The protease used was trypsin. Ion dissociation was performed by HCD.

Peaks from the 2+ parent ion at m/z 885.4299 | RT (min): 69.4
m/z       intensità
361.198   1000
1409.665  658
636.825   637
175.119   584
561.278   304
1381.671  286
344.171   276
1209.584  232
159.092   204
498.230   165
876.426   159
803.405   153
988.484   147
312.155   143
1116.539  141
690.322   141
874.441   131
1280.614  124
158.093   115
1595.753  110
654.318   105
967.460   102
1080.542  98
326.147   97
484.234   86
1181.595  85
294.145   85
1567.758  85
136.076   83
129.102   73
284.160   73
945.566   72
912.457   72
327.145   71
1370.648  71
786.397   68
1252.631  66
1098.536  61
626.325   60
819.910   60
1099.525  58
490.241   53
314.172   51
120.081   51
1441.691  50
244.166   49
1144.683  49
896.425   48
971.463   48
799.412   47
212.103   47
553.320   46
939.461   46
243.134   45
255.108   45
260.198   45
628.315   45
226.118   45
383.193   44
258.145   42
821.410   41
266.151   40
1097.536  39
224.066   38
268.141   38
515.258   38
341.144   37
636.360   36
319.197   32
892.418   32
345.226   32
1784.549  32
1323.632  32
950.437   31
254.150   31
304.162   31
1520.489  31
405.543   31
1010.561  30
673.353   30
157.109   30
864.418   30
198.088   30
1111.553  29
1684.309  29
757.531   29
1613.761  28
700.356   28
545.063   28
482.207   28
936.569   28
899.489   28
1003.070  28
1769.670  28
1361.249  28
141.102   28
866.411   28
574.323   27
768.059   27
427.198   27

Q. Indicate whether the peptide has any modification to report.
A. Yes. On the peptide: cyclisation to pyroglutamate on the N-terminus.

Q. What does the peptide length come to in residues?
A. 15 residues.

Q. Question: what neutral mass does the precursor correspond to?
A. 1768.845 Da = 2 × (m/z − 1.00728).

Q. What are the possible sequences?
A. [-17.0265]-QSIADRQNALEAEWR 99%

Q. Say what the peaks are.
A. 175.119 y1, 361.198 y2, 490.241 y3, 561.278 y4, 690.322 y5, 803.405 y6, 874.441 y7, 988.484 y8, 1116.539 y9, 636.825 y10(2+), 786.397 y13(2+), 312.155 b3, 383.193 b4, 654.318 b6, 896.425 b8, 967.460 b9, 484.234 b9(2+), 1080.542 b10, 1209.584 b11, 1280.614 b12, 1409.665 b13, 1595.753 b14, 157.109 y1-18, 158.093 y1-17, 344.171 y2-17, 971.463 y8-17, 1098.536 y9-18, 1099.525 y9-17, 628.315 y10-17(2+), 1370.648 y11-17, 1441.691 y12-17, 294.145 b3-18, 950.437 b9-17, 284.160 a3, 626.325 a6, 939.461 a9, 1181.595 a11, 1252.631 a12, 1381.671 a13, 1567.758 a14, 876.426 parent-18(2+), 243.134 LE internal, 314.172 ALE internal, 159.092 imm. W

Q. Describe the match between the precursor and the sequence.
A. theoretical_mz=885.4319; error=-2.3 ppm.

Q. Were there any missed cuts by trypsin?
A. Number missed: 1, directly after R6.